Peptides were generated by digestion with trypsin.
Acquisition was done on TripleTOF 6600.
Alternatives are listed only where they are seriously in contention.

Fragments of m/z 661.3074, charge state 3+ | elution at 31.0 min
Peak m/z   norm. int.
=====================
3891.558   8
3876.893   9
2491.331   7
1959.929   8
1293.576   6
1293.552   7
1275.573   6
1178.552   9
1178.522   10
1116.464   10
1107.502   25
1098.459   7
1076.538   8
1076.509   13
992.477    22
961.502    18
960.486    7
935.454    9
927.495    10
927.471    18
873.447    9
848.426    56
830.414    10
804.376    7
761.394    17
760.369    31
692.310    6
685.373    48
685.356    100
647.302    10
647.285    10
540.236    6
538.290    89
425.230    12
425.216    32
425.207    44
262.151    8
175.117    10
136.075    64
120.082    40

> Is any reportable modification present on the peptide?
Negative.

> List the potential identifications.
GTTTSQLDADGSYFLYSR (99%)

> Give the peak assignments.
y4 at 538.290 | imm(Y) at 136.075 | y6 at 848.426 | y5 at 685.373 | imm(F) at 120.082 | y3 at 425.216 | y9 at 1107.502 | y8 at 992.477 | y6-H2O at 830.414 | y11^2 at 647.285 | b12-H2O at 1116.464 | y1 at 175.117 | y10 at 1178.552 | y7 at 935.454 | y2 at 262.151 | b8 at 804.376 | y11-H2O at 1275.573 | y11 at 1293.576

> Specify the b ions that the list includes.
b8.

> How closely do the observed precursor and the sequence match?
From the calculated m/z, 661.3094, an error of -3.1 ppm follows.

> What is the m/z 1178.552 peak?
The ion at m/z 1178.552 is y10, corresponding to the last 10 residues (ADGSYFLYSR), charge 1+.